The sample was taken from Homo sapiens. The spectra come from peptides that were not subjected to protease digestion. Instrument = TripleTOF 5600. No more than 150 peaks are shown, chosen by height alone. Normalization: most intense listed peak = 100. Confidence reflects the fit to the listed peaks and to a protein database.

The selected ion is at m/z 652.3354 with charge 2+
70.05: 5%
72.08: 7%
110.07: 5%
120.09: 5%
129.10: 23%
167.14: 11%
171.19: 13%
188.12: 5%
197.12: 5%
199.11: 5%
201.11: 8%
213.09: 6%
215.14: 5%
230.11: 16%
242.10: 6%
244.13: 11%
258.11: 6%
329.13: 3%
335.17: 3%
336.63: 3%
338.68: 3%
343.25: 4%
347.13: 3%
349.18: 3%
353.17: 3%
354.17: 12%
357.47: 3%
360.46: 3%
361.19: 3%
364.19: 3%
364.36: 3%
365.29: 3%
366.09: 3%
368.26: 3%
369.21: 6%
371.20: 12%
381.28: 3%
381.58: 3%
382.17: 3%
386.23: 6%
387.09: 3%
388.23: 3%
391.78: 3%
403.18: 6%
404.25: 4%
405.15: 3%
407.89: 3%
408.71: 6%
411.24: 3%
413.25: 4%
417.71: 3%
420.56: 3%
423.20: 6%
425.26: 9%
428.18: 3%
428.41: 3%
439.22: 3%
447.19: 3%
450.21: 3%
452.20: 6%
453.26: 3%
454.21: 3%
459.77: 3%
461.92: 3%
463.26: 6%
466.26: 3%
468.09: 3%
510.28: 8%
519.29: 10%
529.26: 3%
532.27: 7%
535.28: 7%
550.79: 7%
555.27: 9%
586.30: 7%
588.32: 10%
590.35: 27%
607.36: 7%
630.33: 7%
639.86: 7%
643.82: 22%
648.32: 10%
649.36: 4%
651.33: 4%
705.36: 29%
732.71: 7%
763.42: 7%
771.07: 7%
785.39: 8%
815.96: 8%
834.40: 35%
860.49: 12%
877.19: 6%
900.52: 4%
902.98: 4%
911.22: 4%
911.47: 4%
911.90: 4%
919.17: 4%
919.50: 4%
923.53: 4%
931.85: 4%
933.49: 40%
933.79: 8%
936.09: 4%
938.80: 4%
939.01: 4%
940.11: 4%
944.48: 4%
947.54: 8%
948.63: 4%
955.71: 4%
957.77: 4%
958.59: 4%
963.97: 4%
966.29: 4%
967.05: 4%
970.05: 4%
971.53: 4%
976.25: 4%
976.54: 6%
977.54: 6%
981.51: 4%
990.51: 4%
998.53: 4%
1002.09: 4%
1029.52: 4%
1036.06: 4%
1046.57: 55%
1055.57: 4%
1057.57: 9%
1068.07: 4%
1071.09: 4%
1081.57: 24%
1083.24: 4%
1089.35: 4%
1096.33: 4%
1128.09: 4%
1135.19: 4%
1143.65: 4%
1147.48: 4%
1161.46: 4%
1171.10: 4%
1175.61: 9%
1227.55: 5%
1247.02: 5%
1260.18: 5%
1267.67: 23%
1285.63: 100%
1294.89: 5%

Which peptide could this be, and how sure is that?
  QELVEDKTRW (near certain)

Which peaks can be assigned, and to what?
361.19 y2, 590.35 y4, 705.36 y5, 834.40 y6, 417.71 y6++, 933.49 y7, 1046.57 y8, 1175.61 y9, 588.32 y9++, 258.11 b2, 371.20 b3, 408.71 y6-H2O++, 1029.52 y8-NH3, 354.17 b3-NH3, 1081.57 b9-H2O, 230.11 a2, 643.82 parent-NH3++, 72.08 imm. V

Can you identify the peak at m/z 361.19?
Peak m/z 361.19 -> y2: the last 2 residues (RW), charge 1+.